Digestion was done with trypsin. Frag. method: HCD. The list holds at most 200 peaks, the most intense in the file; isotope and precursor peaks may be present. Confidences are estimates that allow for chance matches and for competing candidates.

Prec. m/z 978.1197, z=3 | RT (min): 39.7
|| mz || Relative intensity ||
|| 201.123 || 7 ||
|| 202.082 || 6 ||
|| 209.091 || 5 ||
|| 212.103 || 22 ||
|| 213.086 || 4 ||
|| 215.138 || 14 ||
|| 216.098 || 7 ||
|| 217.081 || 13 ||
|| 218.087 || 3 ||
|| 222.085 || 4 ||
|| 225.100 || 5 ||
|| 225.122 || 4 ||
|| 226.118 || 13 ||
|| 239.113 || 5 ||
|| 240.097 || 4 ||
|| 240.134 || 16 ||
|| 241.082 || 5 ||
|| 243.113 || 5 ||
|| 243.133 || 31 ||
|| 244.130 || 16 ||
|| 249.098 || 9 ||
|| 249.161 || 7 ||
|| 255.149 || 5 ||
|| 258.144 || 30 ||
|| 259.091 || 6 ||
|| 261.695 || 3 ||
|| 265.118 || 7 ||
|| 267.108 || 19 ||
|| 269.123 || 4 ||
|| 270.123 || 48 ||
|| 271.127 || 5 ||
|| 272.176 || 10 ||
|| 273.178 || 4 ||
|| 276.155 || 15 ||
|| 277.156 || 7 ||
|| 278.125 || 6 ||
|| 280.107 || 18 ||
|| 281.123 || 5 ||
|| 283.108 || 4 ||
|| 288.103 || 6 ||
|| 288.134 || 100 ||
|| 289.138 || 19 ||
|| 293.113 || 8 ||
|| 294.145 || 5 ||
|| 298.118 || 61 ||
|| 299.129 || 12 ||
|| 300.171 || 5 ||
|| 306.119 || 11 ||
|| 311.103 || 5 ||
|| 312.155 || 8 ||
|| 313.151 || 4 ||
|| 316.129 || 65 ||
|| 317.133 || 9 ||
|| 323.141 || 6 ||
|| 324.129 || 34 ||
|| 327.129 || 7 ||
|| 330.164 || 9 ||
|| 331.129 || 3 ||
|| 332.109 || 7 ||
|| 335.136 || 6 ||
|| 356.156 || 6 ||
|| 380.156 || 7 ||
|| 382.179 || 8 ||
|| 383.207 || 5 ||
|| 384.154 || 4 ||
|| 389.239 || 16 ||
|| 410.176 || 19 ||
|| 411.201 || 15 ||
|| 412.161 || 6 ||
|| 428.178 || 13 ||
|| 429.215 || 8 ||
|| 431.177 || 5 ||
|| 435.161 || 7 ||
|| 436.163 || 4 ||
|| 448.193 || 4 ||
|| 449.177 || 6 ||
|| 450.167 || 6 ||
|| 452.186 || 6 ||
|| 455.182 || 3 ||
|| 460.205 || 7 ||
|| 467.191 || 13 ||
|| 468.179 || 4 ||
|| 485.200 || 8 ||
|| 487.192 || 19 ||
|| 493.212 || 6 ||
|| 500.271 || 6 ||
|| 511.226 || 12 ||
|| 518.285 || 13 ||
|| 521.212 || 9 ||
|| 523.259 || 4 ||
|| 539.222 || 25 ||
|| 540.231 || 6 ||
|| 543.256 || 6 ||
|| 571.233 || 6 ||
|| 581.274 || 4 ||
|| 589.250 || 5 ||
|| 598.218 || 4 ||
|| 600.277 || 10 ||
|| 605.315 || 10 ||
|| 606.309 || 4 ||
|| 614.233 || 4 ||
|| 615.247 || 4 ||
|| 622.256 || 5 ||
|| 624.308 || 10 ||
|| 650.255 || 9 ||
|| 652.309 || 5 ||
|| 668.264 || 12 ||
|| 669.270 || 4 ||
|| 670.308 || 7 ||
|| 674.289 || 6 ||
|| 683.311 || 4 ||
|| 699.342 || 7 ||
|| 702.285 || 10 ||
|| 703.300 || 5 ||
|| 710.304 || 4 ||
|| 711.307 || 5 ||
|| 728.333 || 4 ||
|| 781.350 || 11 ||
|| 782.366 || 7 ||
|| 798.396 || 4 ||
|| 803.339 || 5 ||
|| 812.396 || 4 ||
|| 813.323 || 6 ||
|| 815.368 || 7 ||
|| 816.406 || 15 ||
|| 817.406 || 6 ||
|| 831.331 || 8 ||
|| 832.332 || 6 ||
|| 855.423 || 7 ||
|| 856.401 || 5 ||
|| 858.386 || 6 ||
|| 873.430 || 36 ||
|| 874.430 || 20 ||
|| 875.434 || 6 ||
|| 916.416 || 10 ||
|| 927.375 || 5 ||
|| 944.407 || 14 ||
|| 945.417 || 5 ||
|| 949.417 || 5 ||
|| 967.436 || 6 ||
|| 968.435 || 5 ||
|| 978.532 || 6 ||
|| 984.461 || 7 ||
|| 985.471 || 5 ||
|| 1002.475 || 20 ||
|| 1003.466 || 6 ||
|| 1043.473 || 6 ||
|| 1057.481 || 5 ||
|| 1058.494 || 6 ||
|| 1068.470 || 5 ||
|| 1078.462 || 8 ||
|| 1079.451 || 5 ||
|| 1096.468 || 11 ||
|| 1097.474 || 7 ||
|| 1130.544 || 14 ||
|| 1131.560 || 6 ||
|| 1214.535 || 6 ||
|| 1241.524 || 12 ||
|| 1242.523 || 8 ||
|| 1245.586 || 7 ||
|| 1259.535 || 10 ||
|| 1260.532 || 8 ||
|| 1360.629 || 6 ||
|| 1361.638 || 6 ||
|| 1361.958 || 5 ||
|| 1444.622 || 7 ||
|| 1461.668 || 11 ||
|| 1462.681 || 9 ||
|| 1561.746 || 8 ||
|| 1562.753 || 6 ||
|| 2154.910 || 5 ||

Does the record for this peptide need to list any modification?
No, none.

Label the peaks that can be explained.
276.16 y(2) +EK, 389.24 y(3) +L, 518.29 y(4) +E, 605.32 y(5) +S, 816.41 y(7) +PN, 873.43 y(8) +G, 1002.48 y(9) +E, 1245.59 y(11) +DK, 1360.63 y(12) +D, 1461.67 y(13) +T, 316.13 b(2) +EW, 429.22 b(3) +L, 967.44 b(8), 1096.47 b(9) +E, 1259.54 b(10) +Y, 258.14 y(2)-H2O, 500.27 y(4)-H2O, 798.40 y(7)-H2O, 855.42 y(8)-H2O, 856.40 y(8)-NH3, 984.46 y(9)-H2O, 1043.47 y(18)-NH3^2, 298.12 b(2)-H2O, 411.20 b(3)-H2O, 949.42 b(8)-H2O, 1078.46 b(9)-H2O, 1079.45 b(9)-NH3, 1241.52 b(10)-H2O, 288.13 a(2), 1068.47 a(9), 269.12 int. GPN, 306.12 int. GHE-H2O, 312.16 int. LES-H2O, 324.13 int. GHE, 330.16 int. LES, 332.11 int. TDD, 356.16 int. GPNS, 410.18 int. SQGH, 428.18 int. PNSE, 431.18 int. VTDD, 452.19 int. QGHE, 460.21 int. TDDK, 487.19 int. GHEY, 543.26 int. HEYI, 670.31 int. PNSELE, 277.16 y(2) 13C, 289.14 a(2) 13C, 317.13 b(2) 13C, 817.41 y(7) 13C, 874.43 y(8) 13C, 875.43 y(8) 13C2, 968.44 b(8) 13C, 985.47 y(9)-H2O 13C, 1097.47 b(9) 13C, 1242.52 b(10)-H2O 13C, 1260.53 b(10) 13C, 1361.64 y(12) 13C, 1462.68 y(13) 13C

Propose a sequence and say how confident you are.
EWLESQGHEYIVTDDKEGPNSELEK
Estimated confidence: high
Lower-ranked matches: nothing close

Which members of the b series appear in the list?
b2, b3, b8, b9 and b10.

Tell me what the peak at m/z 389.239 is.
The ion y(3) gives the peak at m/z 389.239; it corresponds to the last 3 residues (LEK), charge 1+.

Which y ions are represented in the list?
y2, y3, y4, y5, y7, y8, y9, y11, y12 and y13.

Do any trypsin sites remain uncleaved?
Cleavage did not occur after K16; the total is 1.